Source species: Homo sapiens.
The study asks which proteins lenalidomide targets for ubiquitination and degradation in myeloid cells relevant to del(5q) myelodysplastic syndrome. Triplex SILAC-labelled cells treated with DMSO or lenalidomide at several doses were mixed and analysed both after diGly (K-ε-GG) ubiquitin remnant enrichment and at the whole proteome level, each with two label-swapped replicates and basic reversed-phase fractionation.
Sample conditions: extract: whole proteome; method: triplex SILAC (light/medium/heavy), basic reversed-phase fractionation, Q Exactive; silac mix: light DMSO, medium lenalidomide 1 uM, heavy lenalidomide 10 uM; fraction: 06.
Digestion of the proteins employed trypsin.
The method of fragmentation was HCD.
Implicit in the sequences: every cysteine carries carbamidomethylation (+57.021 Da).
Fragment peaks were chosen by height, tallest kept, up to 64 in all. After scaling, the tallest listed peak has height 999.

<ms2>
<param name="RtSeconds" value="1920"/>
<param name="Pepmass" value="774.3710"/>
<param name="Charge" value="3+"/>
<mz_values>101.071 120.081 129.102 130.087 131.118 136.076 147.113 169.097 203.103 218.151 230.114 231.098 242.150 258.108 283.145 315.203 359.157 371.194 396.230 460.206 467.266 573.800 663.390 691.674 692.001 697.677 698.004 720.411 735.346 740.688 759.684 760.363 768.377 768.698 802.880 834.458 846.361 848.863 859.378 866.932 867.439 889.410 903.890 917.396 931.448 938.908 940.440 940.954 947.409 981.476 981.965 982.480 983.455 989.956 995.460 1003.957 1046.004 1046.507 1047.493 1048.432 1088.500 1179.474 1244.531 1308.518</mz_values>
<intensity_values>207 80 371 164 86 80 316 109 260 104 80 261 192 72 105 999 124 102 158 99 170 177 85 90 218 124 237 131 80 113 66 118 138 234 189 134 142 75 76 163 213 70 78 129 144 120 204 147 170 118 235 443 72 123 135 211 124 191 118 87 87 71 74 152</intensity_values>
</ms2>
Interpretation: TEQTEKAEEETRMENSLPAK 99%
Mods: none
Elemental formula: C94H157N27O39S
Monoisotopic mass: 2320.0853 Da
Bonds covered: 12 of 19
Taxon: Homo sapiens
Ions assigned: y1+ 147.113, y2+ 218.151, y3+ 315.203, y10++ 573.800, y14++ 802.880, y15++ 866.932, y16++ 931.448, y17++ 981.965, y18++ 1046.004, y19+++ 740.688, b2+ 231.098, b3+ 359.157, b4+ 460.206, b15++ 903.890, b16++ 947.409, b17++ 1003.957, y1-H2O+ 129.102, y1-NH3+ 130.087, y7-NH3++ 371.194, b16-NH3++ 938.908, a2+ 203.103, prec-H2O+++ 768.377, prec-NH3+++ 768.698, internal PA 169.097, internal QT 230.114, internal EQ 258.108, immonium Q 101.071, y15++ 13C 867.439, y18++ 13C 1046.507